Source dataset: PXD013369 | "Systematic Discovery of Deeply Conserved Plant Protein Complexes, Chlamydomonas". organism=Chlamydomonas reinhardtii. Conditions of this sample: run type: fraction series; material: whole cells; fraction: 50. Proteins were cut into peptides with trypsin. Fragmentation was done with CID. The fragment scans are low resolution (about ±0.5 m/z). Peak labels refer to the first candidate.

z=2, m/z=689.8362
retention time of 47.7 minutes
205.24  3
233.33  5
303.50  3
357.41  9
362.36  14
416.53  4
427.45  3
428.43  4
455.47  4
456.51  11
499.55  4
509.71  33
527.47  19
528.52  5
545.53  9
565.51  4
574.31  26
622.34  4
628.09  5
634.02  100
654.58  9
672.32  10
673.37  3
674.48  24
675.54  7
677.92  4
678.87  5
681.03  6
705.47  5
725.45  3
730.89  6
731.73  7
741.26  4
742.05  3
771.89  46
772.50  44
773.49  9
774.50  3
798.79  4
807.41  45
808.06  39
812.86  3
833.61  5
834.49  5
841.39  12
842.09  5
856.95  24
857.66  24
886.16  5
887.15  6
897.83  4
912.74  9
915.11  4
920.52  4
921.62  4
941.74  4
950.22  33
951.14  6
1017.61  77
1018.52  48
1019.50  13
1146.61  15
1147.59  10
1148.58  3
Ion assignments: 416.53 [y3]; 545.53 [y4]; 674.48 [y5]; 920.52 [y7]; 1017.61 [y8]; 509.71 [y8²⁺]; 1146.61 [y9]; 233.33 [b2]; 362.36 [b3]; 705.47 [b6]; 834.49 [b7]; 527.47 [y4-H2O]; 205.24 [a2]; 681.03 [precursor-H2O²⁺]; 675.54 [y5 M+1]; 1018.52 [y8 M+1]; 1147.59 [y9 M+1]
Match: TMEPFVEELQR
ID confidence: very high, 99%
Next best: none
Chemical formula: C60H95N15O20S
Precursor mass error: -1.5 ppm
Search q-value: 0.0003
Protein: Zygote-specific Zys3 like protein (EZY9, A2PZC0)
Species: Chlamydomonas reinhardtii
Stretches of unproven order: T1-M2, F5-V6, L9-R11